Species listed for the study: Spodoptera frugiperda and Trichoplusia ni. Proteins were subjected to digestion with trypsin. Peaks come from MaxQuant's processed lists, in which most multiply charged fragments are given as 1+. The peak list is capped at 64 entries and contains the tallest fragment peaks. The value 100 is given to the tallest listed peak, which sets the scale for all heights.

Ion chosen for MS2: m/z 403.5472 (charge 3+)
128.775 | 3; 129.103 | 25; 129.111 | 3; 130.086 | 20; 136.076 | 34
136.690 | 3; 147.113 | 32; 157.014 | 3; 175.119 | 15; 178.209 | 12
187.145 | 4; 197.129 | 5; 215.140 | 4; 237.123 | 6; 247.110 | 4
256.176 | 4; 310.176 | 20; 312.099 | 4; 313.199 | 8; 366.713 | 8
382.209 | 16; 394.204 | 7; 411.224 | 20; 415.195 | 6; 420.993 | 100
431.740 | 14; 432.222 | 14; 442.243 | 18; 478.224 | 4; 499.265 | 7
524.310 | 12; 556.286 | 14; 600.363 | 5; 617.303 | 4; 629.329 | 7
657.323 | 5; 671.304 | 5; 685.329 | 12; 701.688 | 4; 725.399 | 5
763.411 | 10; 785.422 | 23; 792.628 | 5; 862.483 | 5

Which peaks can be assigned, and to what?
* 147.11 = y1
* 310.18 = y2
* 411.22 = y3
* 524.31 = y4
* 256.18 = b2
* 313.20 = b3
* 442.24 = b4
* 499.27 = b5
* 556.29 = b6
* 685.33 = b7
* 129.10 = y1-H2O
* 130.09 = y1-NH3
* 129.11 = a1
* 136.08 = imm Y

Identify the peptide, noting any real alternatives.
RVGEGGEITYK
Reliability: very high, 99%

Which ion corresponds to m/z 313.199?
The peak at m/z 313.199 comes from b3, that is, the first 3 residues (RVG), charge 1+.

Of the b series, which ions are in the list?
b2, b3, b4, b5, b6 and b7.

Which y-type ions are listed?
y1, y2, y3 and y4.